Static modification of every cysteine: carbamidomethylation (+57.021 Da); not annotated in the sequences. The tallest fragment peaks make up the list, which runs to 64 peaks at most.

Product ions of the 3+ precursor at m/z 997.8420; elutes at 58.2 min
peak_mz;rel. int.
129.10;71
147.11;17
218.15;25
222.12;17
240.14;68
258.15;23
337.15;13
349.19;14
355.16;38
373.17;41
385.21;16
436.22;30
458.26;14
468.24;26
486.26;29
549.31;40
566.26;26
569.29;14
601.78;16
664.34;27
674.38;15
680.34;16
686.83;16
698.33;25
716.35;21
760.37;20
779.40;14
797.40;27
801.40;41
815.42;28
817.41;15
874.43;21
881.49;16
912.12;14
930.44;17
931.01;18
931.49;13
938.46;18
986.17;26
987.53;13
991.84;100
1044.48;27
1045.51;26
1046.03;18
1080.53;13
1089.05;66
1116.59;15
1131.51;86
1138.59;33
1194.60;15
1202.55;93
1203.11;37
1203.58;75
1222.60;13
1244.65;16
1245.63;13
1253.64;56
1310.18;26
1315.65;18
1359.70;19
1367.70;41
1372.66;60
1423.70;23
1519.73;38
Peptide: EKDLTEVSTLKDLFGLASNEHDLSMAK
ID confidence: 0.99
Other possibilities: none
Explained intensity: 81% | Bond coverage: 23 of 26 | Taxon: Homo sapiens
Labelled peaks: y1-H2O (129.10); y1 (147.11); y2 (218.15); b2-H2O (240.14); b2 (258.15); y3 (349.19); b3-H2O (355.16); b3 (373.17); y4 (436.22); a4 (458.26); b4-H2O (468.24); b4 (486.26); y5 (549.31); y10^2 (566.26); b5-H2O (569.29); y11^2 (601.78); y6 (664.34); y13^2 (686.83); b6-H2O (698.33); b6 (716.35); y14^2 (760.37); b7-H2O (797.40); y7 (801.40); b7 (815.42); y16^2 (874.43); y25^3 (912.12); y8 (930.44); b17^2 (931.01); y17^2 (938.46); precursor-H2O^3 (991.84); y9 (1044.48); y20-NH3^2 (1080.53); y20^2 (1089.05); b10 (1116.59); y10 (1131.51); y21^2 (1138.59); y22-NH3^2 (1194.60); y11 (1202.55); y22^2 (1203.11); y23^2 (1253.64); y24^2 (1310.18); y12 (1315.65); b12 (1359.70); y25^2 (1367.70); y13 (1372.66); y14 (1519.73)

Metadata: The sample was taken from Homo sapiens. The sample was digested using trypsin. Spectra were acquired by HCD fragmentation.